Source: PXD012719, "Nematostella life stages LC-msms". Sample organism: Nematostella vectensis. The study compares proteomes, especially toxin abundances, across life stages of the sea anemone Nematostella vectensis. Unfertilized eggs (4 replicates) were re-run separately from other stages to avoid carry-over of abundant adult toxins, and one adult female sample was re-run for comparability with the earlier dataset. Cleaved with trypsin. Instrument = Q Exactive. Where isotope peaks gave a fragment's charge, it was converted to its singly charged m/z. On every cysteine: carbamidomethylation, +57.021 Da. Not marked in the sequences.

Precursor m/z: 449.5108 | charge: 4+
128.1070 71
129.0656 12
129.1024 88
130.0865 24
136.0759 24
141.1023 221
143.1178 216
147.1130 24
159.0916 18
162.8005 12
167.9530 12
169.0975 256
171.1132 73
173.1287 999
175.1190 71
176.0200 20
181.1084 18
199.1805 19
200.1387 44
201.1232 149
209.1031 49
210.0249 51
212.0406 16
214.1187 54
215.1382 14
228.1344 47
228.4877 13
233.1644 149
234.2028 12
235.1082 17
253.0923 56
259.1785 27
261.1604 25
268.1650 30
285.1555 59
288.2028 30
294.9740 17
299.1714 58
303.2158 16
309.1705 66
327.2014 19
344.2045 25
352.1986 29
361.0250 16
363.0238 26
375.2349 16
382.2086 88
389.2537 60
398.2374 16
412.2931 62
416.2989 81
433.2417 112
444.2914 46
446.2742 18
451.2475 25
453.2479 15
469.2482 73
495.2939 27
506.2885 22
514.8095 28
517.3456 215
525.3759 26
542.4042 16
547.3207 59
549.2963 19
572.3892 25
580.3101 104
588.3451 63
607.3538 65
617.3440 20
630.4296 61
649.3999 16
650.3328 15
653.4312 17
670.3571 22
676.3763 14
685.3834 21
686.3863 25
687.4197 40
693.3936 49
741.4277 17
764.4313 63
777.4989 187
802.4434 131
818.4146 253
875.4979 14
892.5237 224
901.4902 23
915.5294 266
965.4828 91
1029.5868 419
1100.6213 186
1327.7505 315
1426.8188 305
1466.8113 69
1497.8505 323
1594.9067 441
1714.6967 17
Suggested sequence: SIPAVNLAHDFITLRK (0.99)
PTMs: none | Elemental formula: C82H135N23O22 | Monoisotopic mass: 1794.0152 Da | Error: -0.6 ppm | Share of listed intensity explained: 70% | Bond coverage: 14 of 15 | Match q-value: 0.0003 | From protein: Heparanase (NEMVEDRAFT_v1g242049, A7S0R9) | Position in protein: 178-193 | Organism: Nematostella vectensis | Precursor neutral mass: 1794.014 Da | Order not shown by the fragments: S1-I2
Peak annotations: y1-H2O 129.1024; y1-NH3 130.0865; PA-CO internal 141.1023; AV-CO internal 143.1178; y1 147.1130; PA internal 169.0975; AV internal 171.1132; a2 173.1287; AH-CO internal 181.1084; y3-NH3(2+) 200.1387; b2 201.1232; AH internal 209.1031; VN internal 214.1187; IT internal 215.1382; NL internal 228.1344; FI-CO internal 233.1644; HD internal 253.0923; y4(2+) 259.1785; FI internal 261.1604; PAV internal 268.1650; AVN internal 285.1555; NLA internal 299.1714; y2 303.2158; VNL internal 327.2014; PAVN internal 382.2086; y6(2+) 389.2537; AVNL internal 398.2374; y3 416.2989; PAVNL internal 495.2939; y8-H2O(2+) 506.2885; y4 517.3456; y10(2+) 607.3538; y5 630.4296; y6 777.4989; y7-NH3 875.4979; y7 892.5237; y8 1029.5868; y9 1100.6213; y11 1327.7505; y12 1426.8188; y13 1497.8505; y14 1594.9067